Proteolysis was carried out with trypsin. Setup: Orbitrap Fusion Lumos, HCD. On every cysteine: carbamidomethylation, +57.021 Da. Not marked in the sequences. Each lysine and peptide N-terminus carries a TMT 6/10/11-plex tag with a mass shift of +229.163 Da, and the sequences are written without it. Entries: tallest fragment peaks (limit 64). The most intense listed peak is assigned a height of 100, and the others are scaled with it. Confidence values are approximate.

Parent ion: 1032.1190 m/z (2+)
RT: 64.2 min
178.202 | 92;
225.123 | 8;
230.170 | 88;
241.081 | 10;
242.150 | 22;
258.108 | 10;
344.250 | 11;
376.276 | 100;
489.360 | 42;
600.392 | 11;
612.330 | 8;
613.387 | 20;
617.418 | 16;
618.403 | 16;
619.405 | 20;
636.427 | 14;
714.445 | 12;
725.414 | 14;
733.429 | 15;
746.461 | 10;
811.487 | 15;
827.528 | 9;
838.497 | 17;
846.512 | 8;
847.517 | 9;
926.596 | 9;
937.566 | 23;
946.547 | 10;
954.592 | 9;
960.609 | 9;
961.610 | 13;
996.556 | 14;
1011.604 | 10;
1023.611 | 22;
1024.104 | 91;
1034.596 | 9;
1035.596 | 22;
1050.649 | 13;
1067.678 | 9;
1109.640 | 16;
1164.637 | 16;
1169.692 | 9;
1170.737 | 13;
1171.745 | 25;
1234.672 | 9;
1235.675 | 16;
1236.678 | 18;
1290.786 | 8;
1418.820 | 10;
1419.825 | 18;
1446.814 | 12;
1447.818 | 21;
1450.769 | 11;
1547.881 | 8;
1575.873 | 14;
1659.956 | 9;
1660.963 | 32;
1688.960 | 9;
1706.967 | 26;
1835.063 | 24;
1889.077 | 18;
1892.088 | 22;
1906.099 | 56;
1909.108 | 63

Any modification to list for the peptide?
Modifications to report: none.

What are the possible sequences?
RENILVLSYEQLK (prob. 0.99)

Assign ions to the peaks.
mz,ion
230.170,intact tag
376.276,y1
489.360,y2
600.392,y3-NH3
612.330,b3-NH3
617.418,y3
725.414,b4-NH3
746.461,y4
838.497,b5-NH3
926.596,a6
937.566,b6-NH3
954.592,b6
996.556,y6
1023.611,p-NH3++
1050.649,b7-NH3
1067.678,b7
1109.640,y7
1418.820,a10
1446.814,b10
1659.956,y12-H2O

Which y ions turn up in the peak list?
y1, y2, y3, y4, y6 and y7.